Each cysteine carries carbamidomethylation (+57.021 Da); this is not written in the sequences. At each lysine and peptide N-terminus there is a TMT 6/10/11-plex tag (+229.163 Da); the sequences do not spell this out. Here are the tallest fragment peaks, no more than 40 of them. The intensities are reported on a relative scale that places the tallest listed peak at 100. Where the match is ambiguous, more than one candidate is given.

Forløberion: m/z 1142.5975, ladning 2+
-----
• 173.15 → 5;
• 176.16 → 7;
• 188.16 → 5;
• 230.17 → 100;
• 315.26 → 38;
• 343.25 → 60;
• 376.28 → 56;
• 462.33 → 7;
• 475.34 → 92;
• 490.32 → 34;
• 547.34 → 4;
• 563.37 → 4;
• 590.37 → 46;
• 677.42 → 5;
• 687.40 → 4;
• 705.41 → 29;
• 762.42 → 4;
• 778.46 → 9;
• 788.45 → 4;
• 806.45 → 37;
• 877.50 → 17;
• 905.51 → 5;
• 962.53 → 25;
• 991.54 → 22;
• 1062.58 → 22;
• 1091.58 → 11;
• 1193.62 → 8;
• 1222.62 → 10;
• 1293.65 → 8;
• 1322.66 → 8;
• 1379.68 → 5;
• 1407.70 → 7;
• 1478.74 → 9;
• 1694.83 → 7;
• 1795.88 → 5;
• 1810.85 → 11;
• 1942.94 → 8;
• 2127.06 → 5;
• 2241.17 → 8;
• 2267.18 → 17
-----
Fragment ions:
| m/z | ion |
|---|---|
| 230.17 | whole tag |
| 315.26 | a1 |
| 343.25 | b1 |
| 376.28 | y1 |
| 462.33 | a2 |
| 475.34 | y2 |
| 490.32 | b2 |
| 563.37 | a3 |
| 590.37 | y3 |
| 677.42 | a4 |
| 687.40 | b4-H2O |
| 705.41 | b4 |
| 788.45 | b5-H2O |
| 877.50 | b6 |
| 905.51 | y6 |
| 962.53 | y7 |
| 991.54 | b7 |
| 1062.58 | b8 |
| 1091.58 | y8 |
| 1193.62 | b9 |
| 1222.62 | y9 |
| 1293.65 | y10 |
| 1322.66 | b10 |
| 1379.68 | b11 |
| 1407.70 | y11 |
| 1478.74 | b12 |
| 1694.83 | b14 |
Candidate sequences:
1) IFTNTANAMEGVTDDVK (confidence 99%)
Modifications: only the fixed ones
Formula: C93[13C]8H164N22[15N]2O33S
Theoretical neutral mass: 2283.1822 Da
Precursor error: -0.8 ppm
Matched intensity: 84%
Precursor neutral mass: 2283.180 Da
Order not fixed by the main ion series: T3-N4, T5-A6, T13-D14

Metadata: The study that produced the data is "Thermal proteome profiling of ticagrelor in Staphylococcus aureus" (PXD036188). Sample source (organism): Staphylococcus aureus. Experimental condition: tmt mix: ticagrelor doses and temperatures (2D thermal proteome profiling). Enzyme: trypsin. MS instrument: Q Exactive.